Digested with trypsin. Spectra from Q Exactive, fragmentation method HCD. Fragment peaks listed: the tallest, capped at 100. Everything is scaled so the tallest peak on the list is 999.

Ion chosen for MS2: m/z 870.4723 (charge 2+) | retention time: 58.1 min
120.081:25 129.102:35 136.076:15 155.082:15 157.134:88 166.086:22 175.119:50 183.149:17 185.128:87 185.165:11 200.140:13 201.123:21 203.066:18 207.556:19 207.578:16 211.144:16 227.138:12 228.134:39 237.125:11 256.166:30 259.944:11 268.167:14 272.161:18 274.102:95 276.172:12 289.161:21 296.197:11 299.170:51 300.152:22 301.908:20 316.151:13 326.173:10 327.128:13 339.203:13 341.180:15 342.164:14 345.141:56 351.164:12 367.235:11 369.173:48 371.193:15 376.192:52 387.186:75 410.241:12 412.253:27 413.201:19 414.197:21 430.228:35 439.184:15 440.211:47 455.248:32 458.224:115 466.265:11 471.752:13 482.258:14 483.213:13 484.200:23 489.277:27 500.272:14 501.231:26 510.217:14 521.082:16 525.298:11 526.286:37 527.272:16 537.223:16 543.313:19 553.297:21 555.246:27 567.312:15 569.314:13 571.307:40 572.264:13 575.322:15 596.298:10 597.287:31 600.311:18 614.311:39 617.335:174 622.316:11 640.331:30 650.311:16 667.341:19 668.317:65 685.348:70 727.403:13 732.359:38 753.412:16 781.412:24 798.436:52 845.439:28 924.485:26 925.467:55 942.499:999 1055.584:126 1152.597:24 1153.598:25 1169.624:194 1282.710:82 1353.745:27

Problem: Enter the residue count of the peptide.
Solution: Residue count: 16.

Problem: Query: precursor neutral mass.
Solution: 1738.930 Da [(m/z − 1.00728) × 2].

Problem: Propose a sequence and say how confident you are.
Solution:
* ALSDALNIPLDQLSNR [99%]

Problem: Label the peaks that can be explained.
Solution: y1 (175.12), y2 (289.16), y3 (376.19), y4 (489.28), y5 (617.34), y6 (732.36), y7 (845.44), y8 (942.50), y8(2+) (471.75), y9 (1055.58), y10 (1169.62), y11 (1282.71), y12 (1353.75), b2 (185.13), b3 (272.16), b4 (387.19), b5 (458.22), b6 (571.31), b7 (685.35), b8 (798.44), y5-17 (600.31), y8-18 (924.49), y8-17 (925.47), y10-17 (1152.60), b4-18 (369.17), b5-18 (440.21), b6-18 (553.30), b7-18 (667.34), b7-17 (668.32), b8-17 (781.41), a2 (157.13), a5 (430.23), a6 (543.31), internal-IP-28 (183.15), internal-LN-28 (200.14), internal-LS (201.12), internal-SD (203.07), internal-IP (211.14), internal-LN (228.13), internal-SDA (274.10), internal-ALN (299.17), internal-DAL (300.15), internal-LSD (316.15), internal-PLD (326.17), internal-ALNI (412.25), internal-DALN (414.20), internal-PLDQL (567.31), y10-17 13C (1153.60)